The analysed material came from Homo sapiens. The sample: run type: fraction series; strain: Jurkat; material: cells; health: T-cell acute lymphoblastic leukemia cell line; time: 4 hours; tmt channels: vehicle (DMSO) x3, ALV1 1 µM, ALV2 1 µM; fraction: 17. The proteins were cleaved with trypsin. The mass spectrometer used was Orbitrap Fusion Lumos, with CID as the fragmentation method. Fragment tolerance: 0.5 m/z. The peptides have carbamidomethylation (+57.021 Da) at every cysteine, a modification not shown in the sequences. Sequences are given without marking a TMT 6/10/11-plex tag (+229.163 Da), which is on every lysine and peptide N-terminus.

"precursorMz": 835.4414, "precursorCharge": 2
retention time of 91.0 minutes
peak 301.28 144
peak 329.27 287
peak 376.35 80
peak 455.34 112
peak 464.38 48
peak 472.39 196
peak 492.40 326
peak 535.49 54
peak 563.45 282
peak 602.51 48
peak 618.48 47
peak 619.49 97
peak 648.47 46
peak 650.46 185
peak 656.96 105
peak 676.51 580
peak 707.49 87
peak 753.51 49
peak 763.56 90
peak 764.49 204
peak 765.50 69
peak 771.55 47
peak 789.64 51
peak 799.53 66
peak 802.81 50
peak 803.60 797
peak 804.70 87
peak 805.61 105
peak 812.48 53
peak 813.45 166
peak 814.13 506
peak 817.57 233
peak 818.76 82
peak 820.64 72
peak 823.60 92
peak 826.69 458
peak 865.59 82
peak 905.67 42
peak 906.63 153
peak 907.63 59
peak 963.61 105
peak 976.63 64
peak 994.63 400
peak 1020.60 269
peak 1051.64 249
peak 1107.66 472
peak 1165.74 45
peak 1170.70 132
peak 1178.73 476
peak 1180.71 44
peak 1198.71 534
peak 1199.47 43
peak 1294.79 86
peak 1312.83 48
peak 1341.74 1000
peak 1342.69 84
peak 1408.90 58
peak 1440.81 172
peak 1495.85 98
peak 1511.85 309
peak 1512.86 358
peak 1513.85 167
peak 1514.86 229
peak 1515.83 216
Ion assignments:
472.39  y4
619.49  y5 +F
676.51  y6 +G
805.61  y7 +E
906.63  y8 +T
963.61  y9 +G
1020.60  y10 +G
1107.66  y11 +S
1178.73  y12 +A
1341.74  y13 +Y
329.27  b1 +V
492.40  b2 +Y
563.45  b3 +A
650.46  b4 +S
707.49  b5 +G
764.49  b6 +G
865.59  b7 +T
994.63  b8 +E
1051.64  b9 +G
1198.71  b10 +F
1408.90  b12 +PL
1495.85  b13 +S
455.34  y4-NH3
602.51  y5-NH3
976.63  b8-H2O
1180.71  b10-H2O
301.28  a1
464.38  a2
535.49  a3
1170.70  a10
826.69  precursor-H2O++
765.50  b6 M+1
907.63  y8 M+1
1342.69  y13 M+1
Proposed sequence: VYASGGTEGFPLSR (almost certain)
Modifications: only the fixed ones
Elemental formula: C72[13C]4H117N18[15N]O23
Mass error: +0.5 ppm
Intensity explained: 63%
Backbone bonds with an ion: 12 of 13
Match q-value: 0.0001
Source protein: AP-4 complex accessory subunit RUSC1 (RUSC1, Q9BVN2)
Residues: 739-752
Precursor neutral mass: 1668.868 Da